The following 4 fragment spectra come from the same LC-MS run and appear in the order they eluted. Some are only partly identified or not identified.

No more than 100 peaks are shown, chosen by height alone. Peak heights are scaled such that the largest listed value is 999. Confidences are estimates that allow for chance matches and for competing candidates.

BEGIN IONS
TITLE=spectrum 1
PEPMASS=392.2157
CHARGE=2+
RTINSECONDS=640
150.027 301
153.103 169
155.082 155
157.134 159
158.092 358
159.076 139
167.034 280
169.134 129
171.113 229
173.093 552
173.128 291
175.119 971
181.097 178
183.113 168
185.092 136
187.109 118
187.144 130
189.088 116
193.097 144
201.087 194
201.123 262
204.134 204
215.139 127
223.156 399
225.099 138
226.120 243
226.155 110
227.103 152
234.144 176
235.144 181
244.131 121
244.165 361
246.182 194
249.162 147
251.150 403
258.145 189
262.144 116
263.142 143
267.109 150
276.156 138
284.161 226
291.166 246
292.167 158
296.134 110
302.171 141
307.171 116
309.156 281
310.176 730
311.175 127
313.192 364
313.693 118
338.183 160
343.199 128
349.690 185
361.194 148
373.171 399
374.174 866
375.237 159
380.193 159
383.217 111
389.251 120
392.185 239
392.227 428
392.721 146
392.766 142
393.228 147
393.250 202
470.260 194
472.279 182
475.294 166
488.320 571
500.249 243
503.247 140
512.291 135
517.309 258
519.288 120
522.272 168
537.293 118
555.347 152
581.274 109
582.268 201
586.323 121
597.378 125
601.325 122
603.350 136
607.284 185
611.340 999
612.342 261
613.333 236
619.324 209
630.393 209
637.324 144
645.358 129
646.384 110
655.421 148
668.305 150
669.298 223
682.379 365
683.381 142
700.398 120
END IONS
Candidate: TASTIYK
How sure: 55%
Alternatives: another sequence or form, probability 45%
Peak labels:
310.176	y2
611.340	y5
682.379	y6
173.093	b2
637.324	b6
292.167	y2-H2O
155.082	b2-H2O
612.342	y5 iso1
683.381	y6 iso1

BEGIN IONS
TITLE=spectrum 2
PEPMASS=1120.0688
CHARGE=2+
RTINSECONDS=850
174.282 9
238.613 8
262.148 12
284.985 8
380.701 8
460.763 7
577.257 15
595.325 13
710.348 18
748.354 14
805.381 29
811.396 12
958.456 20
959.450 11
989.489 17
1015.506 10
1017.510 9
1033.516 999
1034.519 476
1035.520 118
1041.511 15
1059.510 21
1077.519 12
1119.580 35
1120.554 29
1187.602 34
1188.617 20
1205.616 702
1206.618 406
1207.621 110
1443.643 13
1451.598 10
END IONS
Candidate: unidentified

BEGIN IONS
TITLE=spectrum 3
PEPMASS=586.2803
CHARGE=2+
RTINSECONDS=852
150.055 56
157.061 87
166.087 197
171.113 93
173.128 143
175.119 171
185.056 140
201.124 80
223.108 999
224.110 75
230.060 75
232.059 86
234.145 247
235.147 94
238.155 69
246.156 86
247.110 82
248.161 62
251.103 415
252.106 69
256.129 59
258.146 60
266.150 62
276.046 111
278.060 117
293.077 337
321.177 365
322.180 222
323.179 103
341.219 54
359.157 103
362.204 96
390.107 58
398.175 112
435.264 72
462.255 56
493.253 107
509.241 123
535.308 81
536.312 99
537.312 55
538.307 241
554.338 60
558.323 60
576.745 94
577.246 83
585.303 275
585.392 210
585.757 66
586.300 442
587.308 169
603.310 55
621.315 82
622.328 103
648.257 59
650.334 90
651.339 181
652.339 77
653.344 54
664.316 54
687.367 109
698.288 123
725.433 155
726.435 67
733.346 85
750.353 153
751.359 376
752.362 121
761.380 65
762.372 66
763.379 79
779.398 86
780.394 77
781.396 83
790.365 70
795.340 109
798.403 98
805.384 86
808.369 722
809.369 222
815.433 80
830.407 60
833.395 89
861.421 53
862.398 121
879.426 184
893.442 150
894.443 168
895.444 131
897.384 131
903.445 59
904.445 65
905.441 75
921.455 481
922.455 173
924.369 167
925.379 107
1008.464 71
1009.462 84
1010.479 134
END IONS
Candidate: SYLGSSDEVSK
How sure: 85%
Alternatives: another sequence or form, probability 15%
PTMs: none
Precursor error: +4.8 ppm
Intensity explained: 28%
Backbone bonds with an ion: 5 of 10
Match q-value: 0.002
Residues the ladder does not order: S1-Y2, G4-S5, S6-D7, E8-V9, S10-K11
Peak labels:
234.145	y2
462.255	y4
664.316	y6
808.369	y8
921.455	y9
251.103	b2
790.365	y8-H2O
903.445	y9-H2O
223.108	a2
258.146	internal-LGS
224.110	a2 iso1
235.147	y2 iso1
252.106	b2 iso1
809.369	y8 iso1
904.445	y9-H2O iso1
922.455	y9 iso1

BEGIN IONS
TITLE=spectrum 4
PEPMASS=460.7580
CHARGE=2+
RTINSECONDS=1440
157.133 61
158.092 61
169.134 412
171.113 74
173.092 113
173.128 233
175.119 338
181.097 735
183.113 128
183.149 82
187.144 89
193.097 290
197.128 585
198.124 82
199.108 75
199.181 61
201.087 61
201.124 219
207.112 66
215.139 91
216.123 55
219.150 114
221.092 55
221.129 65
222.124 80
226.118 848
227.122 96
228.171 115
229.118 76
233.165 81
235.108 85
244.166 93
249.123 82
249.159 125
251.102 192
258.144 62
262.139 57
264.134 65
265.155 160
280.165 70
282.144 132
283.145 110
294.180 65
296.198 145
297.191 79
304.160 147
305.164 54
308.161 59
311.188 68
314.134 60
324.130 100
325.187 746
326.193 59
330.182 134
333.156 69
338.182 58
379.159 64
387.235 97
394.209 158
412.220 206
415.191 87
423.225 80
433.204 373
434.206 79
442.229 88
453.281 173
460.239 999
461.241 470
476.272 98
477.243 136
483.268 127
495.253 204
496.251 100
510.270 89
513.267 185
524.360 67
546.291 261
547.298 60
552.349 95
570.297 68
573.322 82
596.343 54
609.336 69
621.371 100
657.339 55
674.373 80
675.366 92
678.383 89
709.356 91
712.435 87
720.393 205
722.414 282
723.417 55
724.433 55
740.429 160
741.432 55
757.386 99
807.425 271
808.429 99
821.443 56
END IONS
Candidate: LSFIPTDK
How sure: 65%
Alternatives: another sequence or form, probability 35%
Peak labels:
262.139	y2
573.322	y5
720.393	y6
807.425	y7
201.124	b2
442.229	y4-H2O
183.113	b2-H2O
330.182	b3-H2O
173.128	a2
808.429	y7 iso1

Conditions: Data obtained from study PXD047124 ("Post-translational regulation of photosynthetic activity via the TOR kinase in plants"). The sample was obtained from Nicotiana benthamiana. Sample details: material: leaf; treatment: biotin labelling; extract: streptavidin enrichment of biotinylated proteins. Protease for the digest: trypsin. The instrument in this experiment was Q Exactive; ions were fragmented by HCD.